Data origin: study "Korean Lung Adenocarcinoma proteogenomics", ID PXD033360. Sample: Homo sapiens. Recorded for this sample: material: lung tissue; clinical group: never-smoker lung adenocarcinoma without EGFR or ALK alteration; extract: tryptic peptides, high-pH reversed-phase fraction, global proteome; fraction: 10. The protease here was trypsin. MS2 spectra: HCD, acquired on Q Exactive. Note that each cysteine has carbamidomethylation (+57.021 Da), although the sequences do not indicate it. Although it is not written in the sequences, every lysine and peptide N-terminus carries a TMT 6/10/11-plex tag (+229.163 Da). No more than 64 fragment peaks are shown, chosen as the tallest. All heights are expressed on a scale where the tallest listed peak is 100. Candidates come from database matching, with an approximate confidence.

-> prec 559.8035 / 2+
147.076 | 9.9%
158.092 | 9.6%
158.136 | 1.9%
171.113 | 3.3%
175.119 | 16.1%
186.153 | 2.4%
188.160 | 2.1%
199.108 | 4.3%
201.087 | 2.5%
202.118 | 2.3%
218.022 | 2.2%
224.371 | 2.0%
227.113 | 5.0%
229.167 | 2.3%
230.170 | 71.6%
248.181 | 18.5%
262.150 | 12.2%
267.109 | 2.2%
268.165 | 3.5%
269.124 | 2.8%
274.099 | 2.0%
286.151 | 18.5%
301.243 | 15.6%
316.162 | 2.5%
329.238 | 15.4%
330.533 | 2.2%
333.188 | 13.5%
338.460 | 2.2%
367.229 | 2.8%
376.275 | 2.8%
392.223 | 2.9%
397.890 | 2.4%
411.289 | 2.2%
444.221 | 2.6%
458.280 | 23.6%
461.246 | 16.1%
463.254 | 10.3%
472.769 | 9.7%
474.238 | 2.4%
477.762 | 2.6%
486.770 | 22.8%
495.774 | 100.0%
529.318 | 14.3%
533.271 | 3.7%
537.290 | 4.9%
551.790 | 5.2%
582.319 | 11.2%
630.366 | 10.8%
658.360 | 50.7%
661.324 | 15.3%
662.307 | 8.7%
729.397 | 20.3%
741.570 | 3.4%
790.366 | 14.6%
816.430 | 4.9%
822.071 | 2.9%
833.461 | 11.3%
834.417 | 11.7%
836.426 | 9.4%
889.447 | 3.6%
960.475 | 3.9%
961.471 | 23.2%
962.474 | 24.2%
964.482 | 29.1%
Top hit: VEAEASRQ
Posterior probability: 99%
Other possibilities: none close
Mods: only the fixed ones | Source protein: NGFI-A-binding protein 2 (NAB2, Q15742) | Protein's organism: Homo sapiens | Observed mass: 1117.592 Da
Peak assignments:
* 230.170 = whole tag
* 658.360 = b4
* 458.280 = b2
* 486.770 = b7(2+)
* 729.397 = b5
* 286.151 = y2-NH3
* 461.246 = y4
* 301.243 = a1
* 329.238 = b1
* 661.324 = y6
* 790.366 = y7
* 529.318 = b3
* 630.366 = a4
* 147.076 = y1
* 816.430 = b6
* 477.762 = b7-H2O(2+)
* 444.221 = y4-NH3